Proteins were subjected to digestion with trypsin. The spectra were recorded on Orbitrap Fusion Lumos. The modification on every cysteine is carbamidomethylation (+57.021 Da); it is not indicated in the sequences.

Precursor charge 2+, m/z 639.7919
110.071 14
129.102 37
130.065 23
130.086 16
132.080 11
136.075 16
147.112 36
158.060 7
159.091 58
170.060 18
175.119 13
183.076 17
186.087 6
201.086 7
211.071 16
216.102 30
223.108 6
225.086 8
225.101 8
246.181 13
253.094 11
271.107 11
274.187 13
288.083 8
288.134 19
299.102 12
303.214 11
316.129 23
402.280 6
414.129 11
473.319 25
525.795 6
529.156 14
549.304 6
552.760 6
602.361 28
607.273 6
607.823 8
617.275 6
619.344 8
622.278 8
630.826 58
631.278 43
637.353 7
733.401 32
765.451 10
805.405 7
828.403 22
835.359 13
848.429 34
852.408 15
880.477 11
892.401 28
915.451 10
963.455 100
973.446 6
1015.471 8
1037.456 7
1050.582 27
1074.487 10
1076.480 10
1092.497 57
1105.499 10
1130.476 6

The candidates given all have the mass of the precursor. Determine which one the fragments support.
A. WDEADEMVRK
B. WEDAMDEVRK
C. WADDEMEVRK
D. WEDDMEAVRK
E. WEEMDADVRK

It is D, WEDDMEAVRK. b and y ions matched to peaks: 5 for A, 7 for B, 4 for C, 10 for D and 6 for E.

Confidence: 0.99
Explained peaks: y1 (147.11), y2 (303.21), y3 (402.28), y4 (473.32), y5 (602.36), y6 (733.40), y7 (848.43), y8 (963.46), y9 (1092.50), b2 (316.13), y1-H2O (129.10), y1-NH3 (130.09), y9-H2O (1074.49), a2 (288.13), precursor-NH3 2+ (631.28), internal EA-H2O (183.08), internal EA (201.09), imm(W) (159.09)